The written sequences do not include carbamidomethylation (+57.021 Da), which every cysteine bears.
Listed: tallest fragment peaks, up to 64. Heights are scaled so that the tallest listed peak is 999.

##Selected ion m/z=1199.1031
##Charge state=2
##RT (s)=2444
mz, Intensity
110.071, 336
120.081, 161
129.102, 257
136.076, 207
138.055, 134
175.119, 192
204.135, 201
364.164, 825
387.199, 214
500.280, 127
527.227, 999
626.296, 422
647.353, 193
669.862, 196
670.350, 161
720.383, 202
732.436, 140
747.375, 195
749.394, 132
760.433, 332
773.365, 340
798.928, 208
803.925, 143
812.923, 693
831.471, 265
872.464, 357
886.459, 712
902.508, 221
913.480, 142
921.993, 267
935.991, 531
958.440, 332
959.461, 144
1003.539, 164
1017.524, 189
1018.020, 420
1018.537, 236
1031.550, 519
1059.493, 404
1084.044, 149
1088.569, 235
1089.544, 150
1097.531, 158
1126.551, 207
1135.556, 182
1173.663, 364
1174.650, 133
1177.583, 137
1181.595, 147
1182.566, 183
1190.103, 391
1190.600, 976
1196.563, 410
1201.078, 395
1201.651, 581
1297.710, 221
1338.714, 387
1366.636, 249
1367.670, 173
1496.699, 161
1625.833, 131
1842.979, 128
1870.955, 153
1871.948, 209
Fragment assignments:
* 204.135 = y2+
* 364.164 = y3+
* 527.227 = y4+
* 626.296 = y5+
* 773.365 = y6+
* 958.440 = y8+
* 1059.493 = y9+
* 387.199 = b3+
* 500.280 = b4+
* 647.353 = b5+
* 760.433 = b6+
* 831.471 = b7+
* 902.508 = b8+
* 1031.550 = b9+
* 1088.569 = b10+
* 1201.651 = b11+
* 1338.714 = b12+
* 669.862 = b12++
* 720.383 = b13++
* 812.923 = b15++
* 886.459 = b16++
* 935.991 = b17++
* 1017.524 = b18++
* 1097.531 = b19++
* 129.102 = y1-H2O+
* 803.925 = b15-H2O++
* 732.436 = a6+
* 1173.663 = a11+
* 1190.103 = prec-H2O++
* 1190.600 = prec-NH3++
* 110.071 = Imm-H
* 120.081 = Imm-F
* 136.076 = Imm-Y
* 1018.020 = b18++ isotope
Peptide call: RTELFIAAEGIHTGQFVYCGK
Estimated probability: 99%
Theoretical neutral mass: 2396.1947 Da
Error: -1.3 ppm
Intensity explained: 68%
Taxon: Homo sapiens

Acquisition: The sample material stems from Homo sapiens. Ions fragmented via HCD.